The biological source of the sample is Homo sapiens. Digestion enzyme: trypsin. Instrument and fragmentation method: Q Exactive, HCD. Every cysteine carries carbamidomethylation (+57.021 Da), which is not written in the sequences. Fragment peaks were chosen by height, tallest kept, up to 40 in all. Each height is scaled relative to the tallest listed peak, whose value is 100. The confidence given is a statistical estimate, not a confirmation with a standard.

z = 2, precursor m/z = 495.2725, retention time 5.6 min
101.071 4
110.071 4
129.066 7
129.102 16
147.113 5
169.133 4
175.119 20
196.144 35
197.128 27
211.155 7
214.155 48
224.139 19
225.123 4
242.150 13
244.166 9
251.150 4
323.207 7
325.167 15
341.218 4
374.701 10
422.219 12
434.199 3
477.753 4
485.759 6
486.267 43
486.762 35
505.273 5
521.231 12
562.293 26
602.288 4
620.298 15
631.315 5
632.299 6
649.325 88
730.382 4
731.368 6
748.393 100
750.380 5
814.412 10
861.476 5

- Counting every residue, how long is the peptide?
  Residues: 9.

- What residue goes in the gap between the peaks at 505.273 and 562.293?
  A residue mass of 57.021, that of glycine (G), matches the observed gap of 57.020.

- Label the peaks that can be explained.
  - 101.071: a(1)
- 129.102: y(1)-H2O
- 147.113: y(1)
- 214.155: a(2)
- 224.139: b(2)-H2O
- 225.123: b(2)-NH3
- 242.150: b(2)
- 323.207: b(3)-H2O
- 325.167: y(6)²⁺
- 341.218: b(3)
- 374.701: y(7)²⁺
- 422.219: b(8)²⁺
- 486.267: prec-H2O²⁺
- 486.762: prec-NH3²⁺
- 505.273: y(4)
- 562.293: y(5)
- 631.315: y(6)-H2O
- 632.299: y(6)-NH3
- 649.325: y(6)
- 730.382: y(7)-H2O
- 731.368: y(7)-NH3
- 748.393: y(7)
- 861.476: y(8)

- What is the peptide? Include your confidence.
  QIVSGSRDK - 0.99

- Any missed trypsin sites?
  It contains 1, located after R7.

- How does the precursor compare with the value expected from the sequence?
  The mass error is +0.3 ppm, as the calculated m/z is 495.2724.